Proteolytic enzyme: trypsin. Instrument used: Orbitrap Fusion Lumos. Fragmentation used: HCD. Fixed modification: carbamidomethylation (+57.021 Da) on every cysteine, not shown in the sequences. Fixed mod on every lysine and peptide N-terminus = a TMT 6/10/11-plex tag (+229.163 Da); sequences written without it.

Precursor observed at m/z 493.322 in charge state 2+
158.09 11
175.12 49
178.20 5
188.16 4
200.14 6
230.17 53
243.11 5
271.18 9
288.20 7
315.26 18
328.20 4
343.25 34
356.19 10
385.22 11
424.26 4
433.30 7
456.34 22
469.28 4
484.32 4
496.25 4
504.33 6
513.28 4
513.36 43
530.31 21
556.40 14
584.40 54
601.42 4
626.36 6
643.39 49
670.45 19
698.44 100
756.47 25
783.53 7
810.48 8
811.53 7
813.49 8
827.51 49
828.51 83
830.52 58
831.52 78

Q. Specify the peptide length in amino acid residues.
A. Number of residues: 7.

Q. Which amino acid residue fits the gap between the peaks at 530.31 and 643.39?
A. The observed gap, 113.08, agrees with the residue mass of leucine or isoleucine (L/I), 113.08.

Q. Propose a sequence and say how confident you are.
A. LLGANIR
Certainty: 90%
Competing matches: ILGANIR [10%]
The I/L forms fit the peaks equally well.

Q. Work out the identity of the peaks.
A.
- y1+, 175.12
- y2+, 288.20
- y5+, 530.31
- y6+, 643.39
- b1+, 343.25
- b2+, 456.34
- b3+, 513.36
- b4+, 584.40
- b5+, 698.44
- b6+, 811.53
- y1-NH3+, 158.09
- y2-NH3+, 271.18
- y3-NH3+, 385.22
- y5-NH3+, 513.28
- y6-NH3+, 626.36
- a1+, 315.26
- a4+, 556.40
- a5+, 670.45
- a6+, 783.53
- p-H2O++, 484.32
- GAN internal, 243.11
- LGAN internal, 356.19
- tag ion, 230.17

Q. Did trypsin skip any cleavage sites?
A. The peptide contains none.

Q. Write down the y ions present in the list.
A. y1, y2, y5 and y6.

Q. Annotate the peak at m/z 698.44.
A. The identity of the m/z 698.44 peak is b5+: the first 5 residues (LLGAN), charge 1+.